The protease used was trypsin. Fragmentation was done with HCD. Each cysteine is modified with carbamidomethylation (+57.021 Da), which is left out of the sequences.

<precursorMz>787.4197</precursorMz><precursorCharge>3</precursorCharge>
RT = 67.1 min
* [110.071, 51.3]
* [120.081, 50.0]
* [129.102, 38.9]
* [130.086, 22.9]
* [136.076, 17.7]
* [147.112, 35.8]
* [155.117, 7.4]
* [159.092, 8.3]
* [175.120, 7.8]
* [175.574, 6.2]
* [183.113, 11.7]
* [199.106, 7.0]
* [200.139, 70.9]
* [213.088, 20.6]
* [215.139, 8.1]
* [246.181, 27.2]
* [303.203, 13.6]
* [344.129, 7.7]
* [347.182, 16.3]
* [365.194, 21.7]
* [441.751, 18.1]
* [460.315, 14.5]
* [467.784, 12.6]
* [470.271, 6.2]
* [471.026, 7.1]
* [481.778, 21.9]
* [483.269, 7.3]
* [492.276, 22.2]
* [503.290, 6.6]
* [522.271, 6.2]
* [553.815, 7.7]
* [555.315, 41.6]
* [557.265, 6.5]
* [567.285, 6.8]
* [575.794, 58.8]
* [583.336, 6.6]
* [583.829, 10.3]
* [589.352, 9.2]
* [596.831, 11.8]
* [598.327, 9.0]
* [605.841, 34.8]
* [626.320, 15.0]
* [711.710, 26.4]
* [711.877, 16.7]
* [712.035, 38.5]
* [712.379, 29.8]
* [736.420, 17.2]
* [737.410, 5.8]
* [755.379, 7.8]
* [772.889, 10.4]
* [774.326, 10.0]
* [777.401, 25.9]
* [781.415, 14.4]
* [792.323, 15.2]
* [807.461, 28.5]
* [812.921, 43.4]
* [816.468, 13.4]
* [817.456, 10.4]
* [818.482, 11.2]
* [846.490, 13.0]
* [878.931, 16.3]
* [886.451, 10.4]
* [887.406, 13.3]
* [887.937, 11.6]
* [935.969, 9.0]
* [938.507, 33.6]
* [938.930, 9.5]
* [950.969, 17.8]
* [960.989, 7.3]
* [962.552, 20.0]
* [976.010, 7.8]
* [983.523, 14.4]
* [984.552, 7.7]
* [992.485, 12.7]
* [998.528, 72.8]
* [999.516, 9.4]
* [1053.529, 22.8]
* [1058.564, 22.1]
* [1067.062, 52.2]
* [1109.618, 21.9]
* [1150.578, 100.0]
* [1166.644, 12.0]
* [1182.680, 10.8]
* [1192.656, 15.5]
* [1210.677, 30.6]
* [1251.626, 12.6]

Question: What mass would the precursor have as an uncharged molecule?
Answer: 2359.237 Da. Working: subtract the proton mass 1.00728 from the m/z, then multiply by 3.

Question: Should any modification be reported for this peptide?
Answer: No, none to report.

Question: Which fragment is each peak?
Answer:
147.112,y1+ +K
246.181,y2+ +V
460.315,y4+ +TI
589.352,y5+ +E
736.420,y6+ +F
807.461,y7+ +A
938.507,y8+ +M
1053.529,y9+ +D
1150.578,y10+ +P
575.794,y10++
1251.626,y11+ +T
626.320,y11++
998.528,y18++
1067.062,y19++ +H
711.710,y19+++
365.194,b3+ +NIH
962.552,b9+
481.778,b9++
1109.618,b10+ +F
555.315,b10++
1210.677,b11+ +T
605.841,b11++
711.877,b13++ +PD
777.401,b14++ +M
812.921,b15++ +A
886.451,b16++ +F
950.969,b17++ +E
129.102,y1-H2O+
130.086,y1-NH3+
567.285,y10-NH3++
1058.564,y19-NH3++
347.182,b3-H2O+
1192.656,b11-H2O+
596.831,b11-H2O++
992.485,b18-H2O++
200.139,a2+
1182.680,a11+
781.415,prec-H2O+++
199.106,int. TP
213.088,int. PD
215.139,int. TI
344.129,int. PDM
110.071,immonium H
120.081,immonium F

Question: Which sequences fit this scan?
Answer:
1) NIHGIRTGLFTPDMAFETIVK [0.99]